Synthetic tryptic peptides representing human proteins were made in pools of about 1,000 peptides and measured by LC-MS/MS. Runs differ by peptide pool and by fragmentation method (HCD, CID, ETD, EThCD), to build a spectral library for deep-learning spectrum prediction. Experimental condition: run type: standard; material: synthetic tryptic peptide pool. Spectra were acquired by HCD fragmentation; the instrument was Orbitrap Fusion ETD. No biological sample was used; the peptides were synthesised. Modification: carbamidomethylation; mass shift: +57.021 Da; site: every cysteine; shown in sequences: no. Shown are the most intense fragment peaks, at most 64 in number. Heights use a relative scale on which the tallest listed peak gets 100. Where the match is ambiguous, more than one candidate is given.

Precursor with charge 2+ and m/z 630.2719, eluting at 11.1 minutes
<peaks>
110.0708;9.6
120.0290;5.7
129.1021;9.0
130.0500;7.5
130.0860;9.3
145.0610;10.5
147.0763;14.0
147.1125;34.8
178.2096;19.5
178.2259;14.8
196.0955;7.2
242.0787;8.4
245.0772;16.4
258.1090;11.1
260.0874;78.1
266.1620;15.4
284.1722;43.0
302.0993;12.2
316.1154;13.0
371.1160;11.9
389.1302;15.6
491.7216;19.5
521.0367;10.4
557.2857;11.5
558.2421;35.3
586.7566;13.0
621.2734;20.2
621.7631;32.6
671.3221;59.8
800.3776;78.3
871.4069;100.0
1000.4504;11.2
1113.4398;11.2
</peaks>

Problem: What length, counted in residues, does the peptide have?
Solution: The peptide is 11 residues long.

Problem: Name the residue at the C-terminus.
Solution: It is lysine (K).

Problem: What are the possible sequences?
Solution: SGDEAENCIHK
Certainty: very strong

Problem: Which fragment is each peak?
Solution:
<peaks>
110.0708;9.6 H immonium
120.0290;5.7 none
129.1021;9.0 y(1)-H2O
130.0500;7.5 none
130.0860;9.3 y(1)-NH3
145.0610;10.5 b(2)
147.0763;14.0 none
147.1125;34.8 y(1)
178.2096;19.5 none
178.2259;14.8 none
196.0955;7.2 none
242.0787;8.4 b(3)-H2O
245.0772;16.4 internal DE
258.1090;11.1 none
260.0874;78.1 b(3)
266.1620;15.4 y(2)-H2O
284.1722;43.0 y(2)
302.0993;12.2 internal GDE
316.1154;13.0 internal DEA
371.1160;11.9 b(4)-H2O
389.1302;15.6 b(4)
491.7216;19.5 y(8)-H2O++
521.0367;10.4 none
557.2857;11.5 y(4)
558.2421;35.3 y(9)++
586.7566;13.0 y(10)++
621.2734;20.2 none
621.7631;32.6 none
671.3221;59.8 y(5)
800.3776;78.3 y(6)
871.4069;100.0 y(7)
1000.4504;11.2 y(8)
1113.4398;11.2 none
</peaks>

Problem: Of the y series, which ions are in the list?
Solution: y1, y2, y4, y5, y6, y7, y8, y9 and y10.

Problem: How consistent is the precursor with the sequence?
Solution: The error is +3.5 ppm relative to the theoretical m/z of 630.2697.

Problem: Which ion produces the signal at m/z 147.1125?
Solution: m/z 147.1125 is labelled y(1), which refers to the last residue (K), charge 1+.

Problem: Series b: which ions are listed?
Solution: b2, b3 and b4.